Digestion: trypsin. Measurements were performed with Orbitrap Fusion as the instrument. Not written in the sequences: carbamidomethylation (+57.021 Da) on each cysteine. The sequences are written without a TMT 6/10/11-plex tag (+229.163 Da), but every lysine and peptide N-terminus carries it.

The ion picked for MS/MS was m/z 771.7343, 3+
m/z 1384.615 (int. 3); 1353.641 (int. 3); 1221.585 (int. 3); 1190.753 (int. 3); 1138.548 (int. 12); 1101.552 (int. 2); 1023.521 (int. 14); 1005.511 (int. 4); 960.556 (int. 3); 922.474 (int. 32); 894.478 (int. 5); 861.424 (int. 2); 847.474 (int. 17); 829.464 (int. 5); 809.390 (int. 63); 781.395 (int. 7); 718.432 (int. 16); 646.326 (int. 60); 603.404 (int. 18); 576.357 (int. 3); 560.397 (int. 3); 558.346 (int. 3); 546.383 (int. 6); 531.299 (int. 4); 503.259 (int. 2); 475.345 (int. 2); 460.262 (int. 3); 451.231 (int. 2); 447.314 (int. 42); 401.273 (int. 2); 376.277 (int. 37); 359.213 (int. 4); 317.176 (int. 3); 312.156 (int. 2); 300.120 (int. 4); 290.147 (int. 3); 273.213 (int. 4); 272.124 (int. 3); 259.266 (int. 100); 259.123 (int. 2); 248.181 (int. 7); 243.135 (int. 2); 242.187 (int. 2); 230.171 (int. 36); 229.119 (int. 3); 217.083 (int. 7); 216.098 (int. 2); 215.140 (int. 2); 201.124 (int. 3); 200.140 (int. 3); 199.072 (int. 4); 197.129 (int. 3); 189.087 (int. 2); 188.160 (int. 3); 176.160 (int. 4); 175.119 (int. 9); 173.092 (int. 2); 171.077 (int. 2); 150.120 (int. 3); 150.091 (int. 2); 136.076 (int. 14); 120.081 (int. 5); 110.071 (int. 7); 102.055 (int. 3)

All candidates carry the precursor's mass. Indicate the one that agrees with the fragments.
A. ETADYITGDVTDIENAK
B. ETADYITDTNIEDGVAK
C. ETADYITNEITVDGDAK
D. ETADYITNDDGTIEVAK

Candidate B. Matched b and y fragment ions: 9 for A, 16 for B, 9 for C and 10 for D.

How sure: 99%
Fragment annotation: imm E 102.055, imm Y 136.076, int TA 173.092, int TD-CO 189.087, int IT-H2O 197.129, int TD-H2O 199.072, int IT 215.140, int TN 216.098, int TD 217.083, whole tag 230.171, int IE 243.135, int DGV 272.124, b1 359.213, y1 376.277, y2 447.314, b2 460.262, b3 531.299, y3 546.383, y4 603.404, b4 646.326, y5 718.432, a5 781.395, b5 809.390, y6-H2O 829.464, y6 847.474, a6 894.478, b6 922.474, y7 960.556, b7-H2O 1005.511, b7 1023.521, b8 1138.548, b9-H2O 1221.585, b10 1353.641